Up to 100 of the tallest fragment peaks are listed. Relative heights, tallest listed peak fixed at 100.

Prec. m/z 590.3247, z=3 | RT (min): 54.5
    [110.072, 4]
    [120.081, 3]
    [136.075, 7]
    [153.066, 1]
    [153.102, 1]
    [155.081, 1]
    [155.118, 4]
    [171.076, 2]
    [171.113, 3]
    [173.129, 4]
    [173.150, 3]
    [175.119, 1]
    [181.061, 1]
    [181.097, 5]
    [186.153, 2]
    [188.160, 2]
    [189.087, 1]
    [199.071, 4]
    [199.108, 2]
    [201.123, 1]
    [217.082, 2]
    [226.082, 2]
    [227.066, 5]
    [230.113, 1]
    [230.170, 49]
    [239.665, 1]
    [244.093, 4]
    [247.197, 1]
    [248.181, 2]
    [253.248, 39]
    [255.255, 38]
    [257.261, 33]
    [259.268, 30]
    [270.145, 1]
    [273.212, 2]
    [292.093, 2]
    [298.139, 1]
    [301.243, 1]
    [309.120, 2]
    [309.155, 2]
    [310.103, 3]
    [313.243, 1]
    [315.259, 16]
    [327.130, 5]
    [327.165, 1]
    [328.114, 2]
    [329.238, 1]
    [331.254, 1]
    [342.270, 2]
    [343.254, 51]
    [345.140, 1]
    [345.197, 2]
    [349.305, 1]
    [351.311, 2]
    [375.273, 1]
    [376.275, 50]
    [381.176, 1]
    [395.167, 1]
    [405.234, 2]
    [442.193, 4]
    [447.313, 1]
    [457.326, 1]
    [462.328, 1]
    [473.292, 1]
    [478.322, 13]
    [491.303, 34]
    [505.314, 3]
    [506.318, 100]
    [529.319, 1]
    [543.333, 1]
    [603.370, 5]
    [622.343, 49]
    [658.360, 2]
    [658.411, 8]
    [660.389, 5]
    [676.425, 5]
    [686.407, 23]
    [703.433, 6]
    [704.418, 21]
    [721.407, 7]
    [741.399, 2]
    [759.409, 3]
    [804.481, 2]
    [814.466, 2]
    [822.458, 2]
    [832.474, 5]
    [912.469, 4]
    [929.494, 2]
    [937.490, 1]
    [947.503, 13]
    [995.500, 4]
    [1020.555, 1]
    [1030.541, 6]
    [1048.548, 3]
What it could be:
1. [TMT6plex]-LYPTQDTVMDK[TMT6plex] (99%)
Mods: a TMT 6/10/11-plex tag on the N-terminus and a TMT 6/10/11-plex tag on K11; Elemental formula: C73[13C]8H131N15[15N]2O24S; Calculated mass: 1767.9483 Da; Explained intensity: 67%; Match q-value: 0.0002; Protein match: Peroxidase (KIW84_065152, A0A9D4WDI6); Location: 219-229; Protein's organism: Pisum sativum; Order taken from the database: none
Ion assignments: 136.08 = imm(Y); 171.11 = internal PT-CO; 173.13 = internal TV-CO; 181.10 = internal PT-H2O; 189.09 = internal DT-CO; 199.07 = internal DT-H2O; 199.11 = internal PT; 201.12 = internal TV; 217.08 = internal DT; 230.11 = internal TQ; 230.17 = tag ion; 244.09 = internal QD; 309.16 = internal PTQ-H2O; 315.26 = a(1); 327.13 = internal TQD-H2O; 327.17 = internal PTQ; 343.25 = b(1); 345.14 = internal TQD; 376.28 = y(1); 442.19 = internal PTQD; 473.29 = y(2)-H2O; 478.32 = a(2); 491.30 = y(2); 506.32 = b(2); 603.37 = b(3); 622.34 = y(3); 676.43 = a(4); 686.41 = b(4)-H2O; 704.42 = b(4); 721.41 = y(4); 804.48 = a(5); 814.47 = b(5)-H2O; 822.46 = y(5); 832.47 = b(5); 929.49 = b(6)-H2O; 937.49 = y(6); 947.50 = b(6); 1020.56 = a(7); 1030.54 = b(7)-H2O; 1048.55 = b(7)

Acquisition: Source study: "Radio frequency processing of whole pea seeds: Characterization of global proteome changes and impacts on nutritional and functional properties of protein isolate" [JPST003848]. Sample source (organism): Lathyrus oleraceus subsp. oleraceus. Sample details: material: seed protein isolate. Peptides were produced with trypsin as the protease. Data acquired on Q Exactive.